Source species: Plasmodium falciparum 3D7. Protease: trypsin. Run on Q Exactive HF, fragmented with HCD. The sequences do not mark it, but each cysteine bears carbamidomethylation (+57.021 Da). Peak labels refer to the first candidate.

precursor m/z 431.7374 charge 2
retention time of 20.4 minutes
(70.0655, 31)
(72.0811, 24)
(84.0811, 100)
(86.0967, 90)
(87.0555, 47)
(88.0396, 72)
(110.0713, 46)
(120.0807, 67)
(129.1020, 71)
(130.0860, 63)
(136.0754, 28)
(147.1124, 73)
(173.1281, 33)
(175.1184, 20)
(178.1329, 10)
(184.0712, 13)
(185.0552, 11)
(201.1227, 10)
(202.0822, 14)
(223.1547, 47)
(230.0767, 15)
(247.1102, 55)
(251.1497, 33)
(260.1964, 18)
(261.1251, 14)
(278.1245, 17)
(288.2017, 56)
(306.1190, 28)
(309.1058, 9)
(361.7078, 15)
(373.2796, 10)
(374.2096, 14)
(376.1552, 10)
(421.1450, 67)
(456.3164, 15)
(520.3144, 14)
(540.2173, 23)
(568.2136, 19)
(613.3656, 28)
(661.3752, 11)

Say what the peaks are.
147.11 y1; 520.31 y4; 230.08 b2; 129.10 y1-18; 130.09 y1-17; 456.32 y4-64; 87.06 a1; 202.08 a2; 374.21 internal-ILM(ox); 84.08 immonium K-17; 86.10 immonium L/I; 88.04 immonium D

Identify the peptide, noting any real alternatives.
NDLILM(ox)K (high, 95%)

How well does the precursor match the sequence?
The theoretical value, m/z 431.7388, yields a relative error of -3.2 ppm.

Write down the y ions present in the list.
y1 and y4.

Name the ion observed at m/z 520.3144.
The ion y4 gives the peak at m/z 520.3144; it corresponds to the last 4 residues (ILMK), charge 1+.

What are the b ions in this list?
b2.